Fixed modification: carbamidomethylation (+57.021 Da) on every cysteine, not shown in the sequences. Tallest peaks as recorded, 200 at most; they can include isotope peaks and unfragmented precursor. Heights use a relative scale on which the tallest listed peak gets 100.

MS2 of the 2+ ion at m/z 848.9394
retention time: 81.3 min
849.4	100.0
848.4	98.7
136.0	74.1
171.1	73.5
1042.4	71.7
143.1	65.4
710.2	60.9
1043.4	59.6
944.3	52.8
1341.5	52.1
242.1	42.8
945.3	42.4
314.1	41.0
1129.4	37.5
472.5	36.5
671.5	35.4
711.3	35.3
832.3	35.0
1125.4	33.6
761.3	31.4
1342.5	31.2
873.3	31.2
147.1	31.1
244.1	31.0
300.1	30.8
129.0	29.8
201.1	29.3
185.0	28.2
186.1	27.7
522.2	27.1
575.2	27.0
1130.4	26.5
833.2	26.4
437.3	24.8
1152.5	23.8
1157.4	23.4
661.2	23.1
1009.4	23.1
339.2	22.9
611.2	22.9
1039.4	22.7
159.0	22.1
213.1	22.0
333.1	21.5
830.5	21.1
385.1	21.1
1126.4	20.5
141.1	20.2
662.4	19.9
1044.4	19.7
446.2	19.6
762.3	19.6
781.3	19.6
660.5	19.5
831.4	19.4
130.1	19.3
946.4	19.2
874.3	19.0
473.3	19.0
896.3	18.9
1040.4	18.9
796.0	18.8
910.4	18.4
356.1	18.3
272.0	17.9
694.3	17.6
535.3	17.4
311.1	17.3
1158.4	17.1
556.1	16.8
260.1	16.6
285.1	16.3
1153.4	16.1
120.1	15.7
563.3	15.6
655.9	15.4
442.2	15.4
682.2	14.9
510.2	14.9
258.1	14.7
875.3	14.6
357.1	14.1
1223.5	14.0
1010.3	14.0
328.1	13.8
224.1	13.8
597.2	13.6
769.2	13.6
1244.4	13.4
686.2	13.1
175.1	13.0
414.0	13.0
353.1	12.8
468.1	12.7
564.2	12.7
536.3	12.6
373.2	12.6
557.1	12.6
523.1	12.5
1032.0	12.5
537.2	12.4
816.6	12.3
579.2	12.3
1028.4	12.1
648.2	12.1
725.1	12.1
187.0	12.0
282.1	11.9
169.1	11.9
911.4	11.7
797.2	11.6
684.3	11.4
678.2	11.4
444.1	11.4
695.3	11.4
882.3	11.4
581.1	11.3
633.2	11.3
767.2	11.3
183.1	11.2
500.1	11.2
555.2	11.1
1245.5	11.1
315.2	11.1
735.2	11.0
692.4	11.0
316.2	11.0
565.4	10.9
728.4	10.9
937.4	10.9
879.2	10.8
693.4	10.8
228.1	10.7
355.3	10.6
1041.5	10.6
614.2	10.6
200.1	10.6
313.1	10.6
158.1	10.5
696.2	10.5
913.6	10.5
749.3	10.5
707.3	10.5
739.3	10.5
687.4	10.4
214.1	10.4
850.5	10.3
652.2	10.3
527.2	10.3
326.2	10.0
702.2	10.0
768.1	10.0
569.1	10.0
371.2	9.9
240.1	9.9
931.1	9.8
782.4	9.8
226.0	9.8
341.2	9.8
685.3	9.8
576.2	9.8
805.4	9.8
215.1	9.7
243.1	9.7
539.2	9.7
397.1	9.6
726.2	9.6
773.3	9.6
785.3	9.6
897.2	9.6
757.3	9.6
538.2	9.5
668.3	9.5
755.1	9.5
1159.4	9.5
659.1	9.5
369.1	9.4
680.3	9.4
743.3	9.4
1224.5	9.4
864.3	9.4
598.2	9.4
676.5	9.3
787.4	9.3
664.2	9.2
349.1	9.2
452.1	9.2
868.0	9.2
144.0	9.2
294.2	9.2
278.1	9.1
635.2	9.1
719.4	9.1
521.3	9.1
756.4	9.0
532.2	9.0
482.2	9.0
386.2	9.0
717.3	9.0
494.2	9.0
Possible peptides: {"AVANPDSPIAWELWK": 0.99}
PTMs: none; Chemical formula: C80H117N19O22; Calculated mass: 1695.8621 Da; Precursor mass error: +1.3 ppm; Order not fixed by the main ion series: A1-V2
Peak identities: y_1-H2O 129.0, a_2 143.1, y_1 147.1, immonium W 159.0, b_2 171.1, b_3 242.1, y_2 333.1, b_4 356.1, y_3 446.2, y_8^2+ 522.2, y_4 575.2, y_4 M+1 576.2, y_11^2+ 671.5, y_5-H2O 743.3, y_5 761.3, y_5 M+1 762.3, y_6 832.3, y_7 945.3, y_7 M+1 946.4, y_8 1042.4, y_8 M+1 1043.4, y_9 1129.4, y_9 M+1 1130.4, y_10 1244.4, y_10 M+1 1245.5, y_11 1341.5, y_11 M+1 1342.5

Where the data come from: The sample was taken from Exaiptasia diaphana. Conditions of this sample: material: host tissue fraction (symbionts removed). Cleaved with trypsin. Acquisition: HCD on Orbitrap Fusion Lumos. MS2 resolution: low (0.5 m/z tolerance).